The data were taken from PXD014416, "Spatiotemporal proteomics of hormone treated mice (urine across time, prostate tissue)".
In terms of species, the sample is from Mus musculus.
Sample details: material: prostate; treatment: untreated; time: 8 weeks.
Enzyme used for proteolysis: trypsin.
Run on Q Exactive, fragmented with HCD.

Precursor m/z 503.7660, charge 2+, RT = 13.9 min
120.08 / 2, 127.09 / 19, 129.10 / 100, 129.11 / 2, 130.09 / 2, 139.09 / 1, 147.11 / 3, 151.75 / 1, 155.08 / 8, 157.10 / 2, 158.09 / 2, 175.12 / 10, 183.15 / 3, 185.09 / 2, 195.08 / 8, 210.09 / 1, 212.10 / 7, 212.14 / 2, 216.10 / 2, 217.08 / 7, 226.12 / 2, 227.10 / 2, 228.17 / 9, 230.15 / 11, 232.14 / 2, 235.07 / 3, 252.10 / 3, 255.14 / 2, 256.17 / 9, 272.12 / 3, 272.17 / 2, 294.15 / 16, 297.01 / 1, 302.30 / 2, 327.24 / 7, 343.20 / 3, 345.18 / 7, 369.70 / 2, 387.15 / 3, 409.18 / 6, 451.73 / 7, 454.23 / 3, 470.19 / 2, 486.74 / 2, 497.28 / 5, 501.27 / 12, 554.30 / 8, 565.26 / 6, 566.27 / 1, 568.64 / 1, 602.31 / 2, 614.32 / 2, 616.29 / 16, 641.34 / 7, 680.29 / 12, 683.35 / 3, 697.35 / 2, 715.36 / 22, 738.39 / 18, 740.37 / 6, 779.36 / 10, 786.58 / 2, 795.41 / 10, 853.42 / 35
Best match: KVVEM[Oxidation]EQK (confidence 90%)
Calculated monoisotopic mass: 1005.5165 Da | Error: +1.0 ppm | Explained intensity: 38% | Bonds covered: 3 of 7 | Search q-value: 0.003 | Observed mass: 1005.517 Da
Fragment ions:
129.10: y1-18
715.36: y6-64
616.29: y5-64
680.29: y5
779.36: y6
228.17: b2
327.24: b3
147.11: y1
130.09: y1-17
Probable co-eluting peptide: NPGPSGPQPR, charge 2, m/z 503.76; its peaks: y1 175.12, b2 212.10, y2 272.17, y5 554.30, y6 641.34, y7 738.39, y8 795.41